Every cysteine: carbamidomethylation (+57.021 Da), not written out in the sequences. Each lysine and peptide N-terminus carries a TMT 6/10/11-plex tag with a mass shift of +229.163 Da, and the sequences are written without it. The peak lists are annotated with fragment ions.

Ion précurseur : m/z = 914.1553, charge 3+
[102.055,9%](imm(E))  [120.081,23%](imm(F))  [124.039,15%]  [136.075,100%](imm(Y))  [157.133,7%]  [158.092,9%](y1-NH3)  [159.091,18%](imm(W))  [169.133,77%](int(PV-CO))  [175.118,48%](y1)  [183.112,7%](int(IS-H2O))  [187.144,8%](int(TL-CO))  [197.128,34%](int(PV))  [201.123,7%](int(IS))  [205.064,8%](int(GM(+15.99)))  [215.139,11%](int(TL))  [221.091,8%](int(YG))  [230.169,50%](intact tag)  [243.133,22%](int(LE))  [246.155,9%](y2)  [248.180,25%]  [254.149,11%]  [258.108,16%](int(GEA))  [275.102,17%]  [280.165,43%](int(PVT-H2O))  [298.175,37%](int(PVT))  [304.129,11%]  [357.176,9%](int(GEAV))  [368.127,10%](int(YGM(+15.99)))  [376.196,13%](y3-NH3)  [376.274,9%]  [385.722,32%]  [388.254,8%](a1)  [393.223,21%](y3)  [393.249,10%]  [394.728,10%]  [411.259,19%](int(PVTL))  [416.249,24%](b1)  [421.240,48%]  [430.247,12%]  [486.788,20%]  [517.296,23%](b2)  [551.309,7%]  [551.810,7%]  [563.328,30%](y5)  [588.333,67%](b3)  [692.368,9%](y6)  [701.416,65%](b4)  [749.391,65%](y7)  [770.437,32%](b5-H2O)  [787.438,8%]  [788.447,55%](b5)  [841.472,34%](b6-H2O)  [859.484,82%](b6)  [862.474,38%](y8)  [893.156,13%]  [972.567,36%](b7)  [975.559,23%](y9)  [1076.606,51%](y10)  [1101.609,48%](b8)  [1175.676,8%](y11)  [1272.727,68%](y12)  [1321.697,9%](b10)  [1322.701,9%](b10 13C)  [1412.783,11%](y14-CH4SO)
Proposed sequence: WTAISALEYGM(+15.99)PVTLIGEAVFAR
Conf.: very high, 99%
Modifications: oxidation on M11
Elemental formula: C124[13C]4H199N28[15N]O35S
Error: -2.5 ppm
From protein: 6-phosphogluconate dehydrogenase, decarboxylating (Pgd, Q9DCD0)
Organism: Mus musculus

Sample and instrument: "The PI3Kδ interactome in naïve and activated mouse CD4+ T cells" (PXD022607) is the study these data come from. The sample material stems from Mus musculus. Conditions of this sample: material: CD4+ T cell blasts; extract: streptavidin affinity purification; mixed: p110δ-AviTag vs control pull-down, unstimulated vs TCR-stimulated. The digesting enzyme was trypsin. Measured on Q Exactive Plus (HCD).